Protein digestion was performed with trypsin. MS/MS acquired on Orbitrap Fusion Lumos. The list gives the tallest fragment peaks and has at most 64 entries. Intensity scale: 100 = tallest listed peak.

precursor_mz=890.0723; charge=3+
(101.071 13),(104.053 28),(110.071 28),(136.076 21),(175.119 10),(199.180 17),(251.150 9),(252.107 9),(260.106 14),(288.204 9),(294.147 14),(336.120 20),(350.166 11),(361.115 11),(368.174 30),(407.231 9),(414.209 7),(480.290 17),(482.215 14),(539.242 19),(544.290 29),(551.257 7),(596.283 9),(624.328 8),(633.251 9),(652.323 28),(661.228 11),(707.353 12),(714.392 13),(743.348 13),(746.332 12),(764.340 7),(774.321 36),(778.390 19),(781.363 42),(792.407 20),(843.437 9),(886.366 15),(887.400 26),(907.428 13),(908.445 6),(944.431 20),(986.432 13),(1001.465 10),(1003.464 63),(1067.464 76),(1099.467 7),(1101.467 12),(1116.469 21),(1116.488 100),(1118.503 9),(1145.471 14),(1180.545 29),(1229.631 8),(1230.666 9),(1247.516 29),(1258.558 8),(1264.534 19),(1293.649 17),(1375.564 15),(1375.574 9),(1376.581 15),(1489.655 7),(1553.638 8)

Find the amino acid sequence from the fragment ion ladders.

Given a precursor m/z of 890.0723 and a charge of 3+, the neutral mass equals 2667.195 Da.

y ions read from the C-terminal end; the starting point is water plus a proton (19.018):
y2 294.147: +275.129 = perhaps F + Q, or K + M(+15.99) (order unknown)
y3 407.231: +113.084 = L/I
y4 544.290: +137.059 = H
y5 707.353: +163.063 = Y
y6 778.390: +71.037 = A
y7 907.428: +129.038 = E
y8 1067.464: +160.036 = C(+57.02)
y9 1180.545: +113.081 = L/I
Whole peptide (MH+) minus the last y ion: 1487.66 = a gap of unknown composition

b-ion ladder, read starting at the N-terminus, from a single proton (1.007):
b ion 368.174: +367.167 = a gap of unknown composition
b ion 482.215: +114.041 = N
b ion 539.242: +57.027 = G
b ion 652.323: +113.081 = L/I
b ion 781.363: +129.040 = E
b ion 944.431: +163.068 = Y
b ion 1116.469: +172.038 = perhaps D + G (order unknown)
b ion 1247.516: +131.047 = M
b ion 1375.574: +128.058 = Q

b 1375.574 plus y 1180.545 differs from the neutral mass plus two protons by 113.09 = L/I

So far the sequence reads {367.167}NGLEY{172.038}MQLLC[Carbamidomethyl]EAYHL{275.129}, with masses in place of the unread parts. Leu and Ile weigh the same, so both are written L.

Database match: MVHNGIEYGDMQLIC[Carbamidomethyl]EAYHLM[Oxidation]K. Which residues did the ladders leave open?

Gap 367.167 -> MVH (367.168)
Gap 172.038 -> GD (172.048)
Gap 275.129 -> M[Oxidation]K (275.130)
Total: 2667.195 Da calculated, 2667.195 Da from the precursor.

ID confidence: 99%
Interpreted peaks:
294.147 y2
407.231 y3
544.290 y4
707.353 y5
778.390 y6
907.428 y7
1067.464 y8
1180.545 y9
368.174 b3
482.215 b4
539.242 b5
652.323 b6
781.363 b7
944.431 b8
1116.469 b10
1247.516 b11
1375.574 b12
480.290 y4-CH4SO
714.392 y6-CH4SO
843.437 y7-CH4SO
1003.464 y8-CH4SO
1229.631 y10-CH4SO
350.166 b3-H2O
764.340 b7-NH3
624.328 a6
251.150 internal HL
252.107 internal HN
260.106 internal MQ
336.120 internal YGD
361.115 internal C[Carbamidomethyl]EA
101.071 Imm-Q
104.053 Imm-M
110.071 Imm-H
136.076 Imm-Y
1376.581 b12 isotope